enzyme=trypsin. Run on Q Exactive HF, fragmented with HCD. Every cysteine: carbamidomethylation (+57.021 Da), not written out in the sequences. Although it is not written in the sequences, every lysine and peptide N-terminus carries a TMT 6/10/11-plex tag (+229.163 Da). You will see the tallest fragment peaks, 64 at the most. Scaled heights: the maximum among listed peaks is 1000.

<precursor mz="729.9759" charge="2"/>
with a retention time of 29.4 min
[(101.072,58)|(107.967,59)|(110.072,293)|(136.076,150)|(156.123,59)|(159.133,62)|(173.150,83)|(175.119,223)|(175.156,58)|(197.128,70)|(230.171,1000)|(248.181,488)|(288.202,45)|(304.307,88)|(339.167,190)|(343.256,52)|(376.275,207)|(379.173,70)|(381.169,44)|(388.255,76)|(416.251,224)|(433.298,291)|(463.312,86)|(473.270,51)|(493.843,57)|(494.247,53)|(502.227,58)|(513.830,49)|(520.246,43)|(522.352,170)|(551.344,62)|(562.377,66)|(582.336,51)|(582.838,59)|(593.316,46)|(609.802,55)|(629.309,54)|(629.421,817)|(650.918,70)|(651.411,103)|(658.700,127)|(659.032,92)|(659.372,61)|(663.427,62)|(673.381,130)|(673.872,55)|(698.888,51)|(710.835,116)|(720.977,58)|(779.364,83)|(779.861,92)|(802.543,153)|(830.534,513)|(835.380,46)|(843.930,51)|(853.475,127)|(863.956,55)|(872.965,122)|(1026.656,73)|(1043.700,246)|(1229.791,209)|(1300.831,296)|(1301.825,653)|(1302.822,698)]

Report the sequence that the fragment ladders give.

Precursor: m/z 729.9759; charge: 2+; neutral mass: 1457.937 Da.

y series from the C-terminal end, starting value H2O + H+ (19.018):
y1 376.275: +357.257 = K(+229.16)
y2 433.298: +57.023 = G
y4 629.421: +196.123 = a gap that may be P + V (this step gives no order)
y6 1043.700: +414.279 = a gap that may be G + K(+229.16) (this step gives no order)
Step from the final y ion to the whole peptide (MH+): 415.24 = W with the terminal +229.16

The b series goes from the N-terminus, and its starting value is a proton (1.007):
b1 416.251: +415.244 = W with the terminal +229.16
b2 473.270: +57.019 = G
b3 830.534: +357.264 = K(+229.16)
b5 1026.656: +196.122 = a gap that may be P + V (this step gives no order)
MH+ minus water minus the last b ion: 414.28 = a gap that may be G + K(+229.16) (this step gives no order)

So far the sequence reads WGK(196.122 Da)GK, with masses in place of the unread parts.

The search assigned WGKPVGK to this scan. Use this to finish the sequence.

- PV: calculated 196.121, observed 196.122
Peptide mass: 1457.933 Da (calculated).

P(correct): 0.95
Matched peaks:
m/z 376.275: y1+
m/z 433.298: y2+
m/z 629.421: y4+
m/z 493.843: y5++
m/z 1043.700: y6+
m/z 522.352: y6++
m/z 416.251: b1+
m/z 473.270: b2+
m/z 830.534: b3+
m/z 1026.656: b5+
m/z 513.830: b5++
m/z 388.255: a1+
m/z 802.543: a3+
m/z 720.977: precursor-H2O++
m/z 230.171: whole tag